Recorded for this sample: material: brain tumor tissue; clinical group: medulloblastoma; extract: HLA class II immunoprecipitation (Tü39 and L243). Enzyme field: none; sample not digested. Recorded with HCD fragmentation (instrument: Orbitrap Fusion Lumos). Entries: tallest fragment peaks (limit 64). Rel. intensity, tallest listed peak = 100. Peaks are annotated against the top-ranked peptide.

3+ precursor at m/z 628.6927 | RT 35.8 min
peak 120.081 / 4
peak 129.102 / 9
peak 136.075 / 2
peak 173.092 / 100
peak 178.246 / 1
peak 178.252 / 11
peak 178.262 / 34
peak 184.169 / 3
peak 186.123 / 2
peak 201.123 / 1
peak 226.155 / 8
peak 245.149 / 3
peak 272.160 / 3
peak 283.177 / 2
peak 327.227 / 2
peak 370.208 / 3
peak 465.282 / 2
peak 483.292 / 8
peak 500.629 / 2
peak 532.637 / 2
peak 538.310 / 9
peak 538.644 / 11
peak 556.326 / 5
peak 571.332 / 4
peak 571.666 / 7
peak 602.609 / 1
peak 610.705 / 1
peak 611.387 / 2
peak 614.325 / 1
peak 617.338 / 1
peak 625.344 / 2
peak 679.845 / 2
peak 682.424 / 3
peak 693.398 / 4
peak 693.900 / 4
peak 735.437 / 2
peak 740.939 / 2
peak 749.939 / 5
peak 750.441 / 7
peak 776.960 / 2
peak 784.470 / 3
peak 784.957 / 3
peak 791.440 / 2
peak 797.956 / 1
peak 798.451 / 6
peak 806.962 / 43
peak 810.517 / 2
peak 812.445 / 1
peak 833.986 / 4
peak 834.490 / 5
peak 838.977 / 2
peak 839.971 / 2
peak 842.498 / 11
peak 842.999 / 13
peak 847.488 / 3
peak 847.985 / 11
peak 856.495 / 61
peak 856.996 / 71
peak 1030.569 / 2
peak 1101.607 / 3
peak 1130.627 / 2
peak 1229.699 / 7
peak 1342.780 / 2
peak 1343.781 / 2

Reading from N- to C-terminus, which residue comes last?
That is glycine (G).

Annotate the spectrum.
173.092 (y2 +PG), 272.160 (y3 +V), 370.208 (b4), 483.292 (b5 +I), 611.387 (b6 +K), 682.424 (b7 +A), 810.517 (b8 +K), 693.398 (b13(2+)), 749.939 (b14(2+) +L), 806.962 (b15(2+) +N), 856.495 (b16(2+) +V), 465.282 (b5-H2O), 740.939 (b14-H2O(2+)), 797.956 (b15-H2O(2+)), 798.451 (b15-NH3(2+)), 847.488 (b16-H2O(2+)), 847.985 (b16-NH3(2+)), 226.155 (int. PK), 283.177 (int. GPK), 120.081 (imm. F), 693.900 (b13(2+) 13C), 750.441 (b14(2+) 13C), 856.996 (b16(2+) 13C)

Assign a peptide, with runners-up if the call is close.
SGPKIKAKKQGFDLNVPG, probability 99%

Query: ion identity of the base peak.
Identity of m/z 173.092: y2 - the last 2 residues (PG), charge 1+.

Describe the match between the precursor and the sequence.
From the calculated m/z, 628.6949, an error of -3.5 ppm follows.

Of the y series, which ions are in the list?
y2 and y3.